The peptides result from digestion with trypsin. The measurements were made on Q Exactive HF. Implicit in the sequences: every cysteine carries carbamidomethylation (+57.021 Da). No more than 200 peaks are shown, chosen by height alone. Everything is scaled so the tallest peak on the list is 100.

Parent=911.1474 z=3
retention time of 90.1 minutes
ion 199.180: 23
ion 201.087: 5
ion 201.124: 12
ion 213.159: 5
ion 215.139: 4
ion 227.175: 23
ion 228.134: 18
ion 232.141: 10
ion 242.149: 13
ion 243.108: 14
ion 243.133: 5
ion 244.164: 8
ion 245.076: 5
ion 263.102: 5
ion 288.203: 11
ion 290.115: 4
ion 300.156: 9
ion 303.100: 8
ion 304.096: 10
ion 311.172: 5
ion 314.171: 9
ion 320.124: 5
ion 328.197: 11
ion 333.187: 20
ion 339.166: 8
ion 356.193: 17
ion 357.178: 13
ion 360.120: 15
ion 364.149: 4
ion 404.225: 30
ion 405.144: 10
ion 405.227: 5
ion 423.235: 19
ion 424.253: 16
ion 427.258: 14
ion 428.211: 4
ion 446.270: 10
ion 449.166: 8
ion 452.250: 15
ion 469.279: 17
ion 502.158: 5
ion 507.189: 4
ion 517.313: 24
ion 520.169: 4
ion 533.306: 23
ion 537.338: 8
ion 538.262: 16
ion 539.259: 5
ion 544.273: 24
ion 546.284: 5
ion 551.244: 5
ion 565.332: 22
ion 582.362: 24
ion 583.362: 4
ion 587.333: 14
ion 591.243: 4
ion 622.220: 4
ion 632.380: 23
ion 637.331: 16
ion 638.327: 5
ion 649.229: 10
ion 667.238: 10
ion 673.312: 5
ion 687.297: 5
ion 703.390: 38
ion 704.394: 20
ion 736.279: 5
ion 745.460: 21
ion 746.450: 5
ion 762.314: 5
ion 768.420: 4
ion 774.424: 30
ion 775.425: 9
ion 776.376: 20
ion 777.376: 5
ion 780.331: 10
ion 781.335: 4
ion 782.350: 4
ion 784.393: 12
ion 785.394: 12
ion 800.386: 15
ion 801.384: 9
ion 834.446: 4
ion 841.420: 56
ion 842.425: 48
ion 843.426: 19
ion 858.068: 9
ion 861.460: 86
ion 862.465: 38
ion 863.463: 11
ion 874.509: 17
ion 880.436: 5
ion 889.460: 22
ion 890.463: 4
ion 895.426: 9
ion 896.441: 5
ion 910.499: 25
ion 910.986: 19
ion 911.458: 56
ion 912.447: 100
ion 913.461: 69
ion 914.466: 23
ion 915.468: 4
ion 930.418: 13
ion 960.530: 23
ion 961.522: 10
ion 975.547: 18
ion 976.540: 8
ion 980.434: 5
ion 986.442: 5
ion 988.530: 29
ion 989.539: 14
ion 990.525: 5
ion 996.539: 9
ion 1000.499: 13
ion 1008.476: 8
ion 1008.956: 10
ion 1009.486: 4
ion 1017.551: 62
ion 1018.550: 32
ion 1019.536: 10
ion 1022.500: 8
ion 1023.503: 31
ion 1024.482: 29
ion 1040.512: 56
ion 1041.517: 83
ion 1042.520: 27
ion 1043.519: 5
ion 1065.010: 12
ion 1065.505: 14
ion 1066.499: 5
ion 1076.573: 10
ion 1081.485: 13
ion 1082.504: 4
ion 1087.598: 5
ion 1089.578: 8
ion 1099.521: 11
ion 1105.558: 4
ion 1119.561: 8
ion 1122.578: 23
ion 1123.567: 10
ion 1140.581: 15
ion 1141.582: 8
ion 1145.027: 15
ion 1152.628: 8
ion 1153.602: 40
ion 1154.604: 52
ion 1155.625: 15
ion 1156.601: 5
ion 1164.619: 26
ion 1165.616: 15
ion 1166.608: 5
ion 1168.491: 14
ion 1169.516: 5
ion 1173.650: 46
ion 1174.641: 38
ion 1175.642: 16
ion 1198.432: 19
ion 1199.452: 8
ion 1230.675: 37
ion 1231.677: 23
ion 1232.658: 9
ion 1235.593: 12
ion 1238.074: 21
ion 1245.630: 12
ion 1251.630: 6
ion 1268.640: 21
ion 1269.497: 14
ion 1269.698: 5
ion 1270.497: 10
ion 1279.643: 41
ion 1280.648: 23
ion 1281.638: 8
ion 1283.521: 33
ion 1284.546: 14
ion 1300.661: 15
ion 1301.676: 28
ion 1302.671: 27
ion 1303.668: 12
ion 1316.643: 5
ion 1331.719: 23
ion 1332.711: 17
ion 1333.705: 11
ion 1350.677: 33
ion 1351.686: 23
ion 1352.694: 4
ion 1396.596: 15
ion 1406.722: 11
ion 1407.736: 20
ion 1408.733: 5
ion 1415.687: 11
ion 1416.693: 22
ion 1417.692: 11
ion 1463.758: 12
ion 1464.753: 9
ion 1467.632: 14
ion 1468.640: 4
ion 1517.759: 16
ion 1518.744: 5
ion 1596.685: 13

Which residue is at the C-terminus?
Arginine (R)

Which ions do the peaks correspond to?
232.141 [y2 +GR], 333.187 [y3 +T], 404.225 [y4 +A], 517.313 [y5 +L], 703.390 [y6 +W], 774.424 [y7 +A], 861.460 [y8 +S], 960.530 [y9 +V], 1017.551 [y10 +G], 1164.619 [y11 +F], 1279.643 [y12 +D], 1350.677 [y13 +A], 1463.758 [y14 +I], 243.108 [b3 +AGN], 356.193 [b4 +I], 469.279 [b5 +L], 582.362 [b6 +L], 768.420 [b8 +GE], 1041.517 [b11 +DGT], 1140.581 [b12 +V], 1268.640 [b13 +Q], 339.166 [b4-NH3], 452.250 [b5-NH3], 565.332 [b6-NH3], 1023.503 [b11-H2O], 1024.482 [b11-NH3], 1122.578 [b12-H2O], 1123.567 [b12-NH3], 1251.630 [b13-NH3], 328.197 [a4], 300.156 [int(LGE)], 320.124 [int(DFG)], 428.211 [int(QIAD)], 405.227 [y4 iso1], 583.362 [b6 iso1], 704.394 [y6 iso1], 775.425 [y7 iso1], 862.465 [y8 iso1], 863.463 [y8 iso2], 1018.550 [y10 iso1], 1042.520 [b11 iso1], 1043.519 [b11 iso2], 1141.582 [b12 iso1], 1165.616 [y11 iso1], 1280.648 [y12 iso1], 1351.686 [y13 iso1], 1352.694 [y13 iso2], 1464.753 [y14 iso1]

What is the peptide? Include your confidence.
{"AGNILLGEDGTVQIADFGVSAWLATGR": "fairly confident, 90%"}
Probable second peptide in the scan: DGMTDFLQAGFVDTFR (2+), giving 304.096 [b3], 405.144 [b4], 423.235 [y3], 520.169 [b5], 538.262 [y4], 637.331 [y5], 667.238 [b6], 841.420 [y7], 1040.512 [y9], 1153.602 [y10], 1300.661 [y11], 1415.687 [y12]